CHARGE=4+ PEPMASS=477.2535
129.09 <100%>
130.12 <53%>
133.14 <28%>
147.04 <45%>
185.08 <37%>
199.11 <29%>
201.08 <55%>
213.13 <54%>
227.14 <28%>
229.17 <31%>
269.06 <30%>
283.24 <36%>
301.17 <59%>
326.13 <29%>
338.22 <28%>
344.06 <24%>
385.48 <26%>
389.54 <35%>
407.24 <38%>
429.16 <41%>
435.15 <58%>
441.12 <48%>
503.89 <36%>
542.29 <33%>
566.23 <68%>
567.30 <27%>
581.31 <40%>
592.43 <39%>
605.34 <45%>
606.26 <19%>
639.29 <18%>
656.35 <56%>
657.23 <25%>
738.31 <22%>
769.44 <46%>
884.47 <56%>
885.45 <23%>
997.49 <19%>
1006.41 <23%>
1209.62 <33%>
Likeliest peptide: MPSLHMPDIDLNLKGPK (prob. 0.50); alternatively MPSLHMPDLDLNLKGPK (prob. 0.50)
Assigned peaks, assuming the first: 147.04 is y1, 301.17 is y3, 542.29 is y5, 656.35 is y6, 769.44 is y7, 385.48 is y7++, 884.47 is y8, 997.49 is y9, 1209.62 is y11, 605.34 is y11++, 592.43 is y16+++, 229.17 is b2, 566.23 is b5, 129.09 is y1-H2O, 227.14 is y2-NH3, 639.29 is y6-NH3, 201.08 is a2, 429.16 is b4 or y4, 567.30 is b5 13C, 657.23 is y6 13C, 885.45 is y8 13C

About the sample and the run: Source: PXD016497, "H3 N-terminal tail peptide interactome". Derived from Xenopus laevis. Recorded for this sample: material: egg extract; extract: biotinylated H3.3 N-terminal tail peptide pull-down, streptavidin beads. Proteolysis: trypsin. Acquisition details: instrument Orbitrap Fusion, fragmentation HCD. The fragment scans are low resolution (about ±0.5 m/z).